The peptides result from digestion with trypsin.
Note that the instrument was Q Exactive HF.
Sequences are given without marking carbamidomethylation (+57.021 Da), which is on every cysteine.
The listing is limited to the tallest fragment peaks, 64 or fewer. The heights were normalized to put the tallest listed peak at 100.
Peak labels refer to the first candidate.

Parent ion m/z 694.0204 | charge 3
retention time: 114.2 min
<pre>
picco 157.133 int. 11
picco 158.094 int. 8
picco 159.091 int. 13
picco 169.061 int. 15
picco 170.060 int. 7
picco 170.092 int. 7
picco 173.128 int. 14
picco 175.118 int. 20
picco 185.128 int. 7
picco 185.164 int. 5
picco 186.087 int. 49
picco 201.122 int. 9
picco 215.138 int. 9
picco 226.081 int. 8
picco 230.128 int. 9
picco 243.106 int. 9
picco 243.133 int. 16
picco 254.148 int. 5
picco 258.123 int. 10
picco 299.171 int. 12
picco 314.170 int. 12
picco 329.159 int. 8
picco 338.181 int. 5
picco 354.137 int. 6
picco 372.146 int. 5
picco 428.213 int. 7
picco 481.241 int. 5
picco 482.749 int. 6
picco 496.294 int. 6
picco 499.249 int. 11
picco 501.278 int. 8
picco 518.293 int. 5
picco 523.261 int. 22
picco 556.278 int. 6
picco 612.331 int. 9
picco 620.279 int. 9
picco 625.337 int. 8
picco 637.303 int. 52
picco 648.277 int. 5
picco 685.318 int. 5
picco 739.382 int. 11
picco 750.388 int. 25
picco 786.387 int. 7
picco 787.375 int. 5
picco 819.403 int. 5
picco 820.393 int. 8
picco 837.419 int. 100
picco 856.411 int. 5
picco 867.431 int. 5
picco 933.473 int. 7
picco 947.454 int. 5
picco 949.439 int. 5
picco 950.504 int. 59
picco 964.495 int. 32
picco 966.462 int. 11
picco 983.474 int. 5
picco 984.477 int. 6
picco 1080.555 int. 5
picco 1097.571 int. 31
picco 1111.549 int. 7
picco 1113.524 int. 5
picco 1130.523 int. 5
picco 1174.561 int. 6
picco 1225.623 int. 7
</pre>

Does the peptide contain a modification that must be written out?
Nope.

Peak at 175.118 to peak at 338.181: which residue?
Delta = 163.063; match: tyrosine (Y) (residue mass 163.063).

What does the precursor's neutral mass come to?
2079.039 Da, obtained as 3 × (m/z − 1.00728).

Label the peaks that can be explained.
175.118 y1 +R
338.181 y2 +Y
523.261 y4 +GQ
637.303 y5 +N
750.388 y6 +L
837.419 y7 +S
950.504 y8 +L
1097.571 y9 +F
1225.623 y10 +Q
186.087 b2 +GQ
299.171 b3 +L
428.213 b4 +E
499.249 b5 +A
612.331 b6 +I
983.474 b9 +ENQ
620.279 y5-NH3
819.403 y7-H2O
820.393 y7-NH3
933.473 y8-NH3
1080.555 y9-NH3
169.061 b2-NH3
481.241 b5-H2O
1113.524 b10-NH3
158.094 a2
157.133 int(AI-CO)
173.128 int(LS-CO)
185.128 int(AI)
201.122 int(LS)
215.138 int(LE-CO)
243.106 int(NQ)
243.133 int(LE)
314.170 int(LEA)

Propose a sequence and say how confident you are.
GQLEAIENQFLSLNGQYR
Reliability: 0.99